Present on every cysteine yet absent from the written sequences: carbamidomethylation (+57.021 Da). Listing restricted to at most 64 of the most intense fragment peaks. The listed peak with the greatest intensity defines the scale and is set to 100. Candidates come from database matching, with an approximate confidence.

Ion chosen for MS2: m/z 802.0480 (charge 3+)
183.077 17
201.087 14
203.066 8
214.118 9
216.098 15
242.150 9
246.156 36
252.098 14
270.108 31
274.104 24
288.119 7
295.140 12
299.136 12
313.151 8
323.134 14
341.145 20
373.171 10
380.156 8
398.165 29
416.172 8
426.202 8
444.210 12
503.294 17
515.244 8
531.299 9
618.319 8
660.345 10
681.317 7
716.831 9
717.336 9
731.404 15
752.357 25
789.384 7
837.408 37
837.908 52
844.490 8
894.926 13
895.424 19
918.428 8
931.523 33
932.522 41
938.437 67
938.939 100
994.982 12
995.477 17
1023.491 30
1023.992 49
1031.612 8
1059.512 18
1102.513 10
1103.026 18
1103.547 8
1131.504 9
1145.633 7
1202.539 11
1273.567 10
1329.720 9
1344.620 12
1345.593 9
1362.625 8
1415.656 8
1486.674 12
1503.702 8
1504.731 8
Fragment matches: 246.16 is y(2), 531.30 is y(4), 660.35 is y(5), 789.38 is y(6), 918.43 is y(7), 681.32 is y(12)++, 716.83 is y(13)++, 1503.70 is y(14), 752.36 is y(14)++, 837.41 is y(16)++, 894.93 is y(17)++, 938.44 is y(18)++, 994.98 is y(19)++, 1023.49 is y(20)++, 201.09 is b(2), 288.12 is b(3), 1202.54 is y(10)-NH3, 1273.57 is y(11)-NH3, 183.08 is b(2)-H2O, 270.11 is b(3)-H2O, 341.15 is b(4)-H2O, 398.17 is b(5)-H2O, 203.07 is internal-SD, 214.12 is internal-AAA, 216.10 is internal-SAG, 242.15 is internal-AGI, 373.17 is internal-GISD, 717.34 is y(13)++ M+1, 837.91 is y(16)++ M+1, 895.42 is y(17)++ M+1, 938.94 is y(18)++ M+1, 995.48 is y(19)++ M+1, 1023.99 is y(20)++ M+1
Proposed peptides:
* EASAGISDAVAAAAATEEEEREAR, probability 0.99
Modifications: none; Chemical formula: C96H158N30O42; Precursor error: +3.0 ppm; Protein: Uncharacterized protein (LMXM_27_1950, E9AZ99); Residues: 1415-1438; Measured neutral mass: 2403.122 Da; Order not fixed by the main ion series: E1-A2, A9-V10, A13-E17, R21-E22, A23-R24
Further peaks fit a co-eluting peptide: SADPSNVSILDQSLR (2+), giving 274.10 is b(3), 503.29 is y(4), 618.32 is y(5), 731.40 is y(6), 844.49 is y(7), 931.52 is y(8)

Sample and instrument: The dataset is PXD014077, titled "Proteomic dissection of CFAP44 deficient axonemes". Organism: Leishmania mexicana MHOM/GT/2001/U1103. Sample conditions: strain: MHOM/GT/2001/U1103 Cas9 T7; material: flagellar skeletons (axonemes) of promastigotes; genotype: parental (Cas9 T7); extract: detergent- and salt-insoluble flagellar skeleton fraction. For digestion, trypsin was used. The peptide ions were fragmented by HCD; the mass spectrometer was Q Exactive.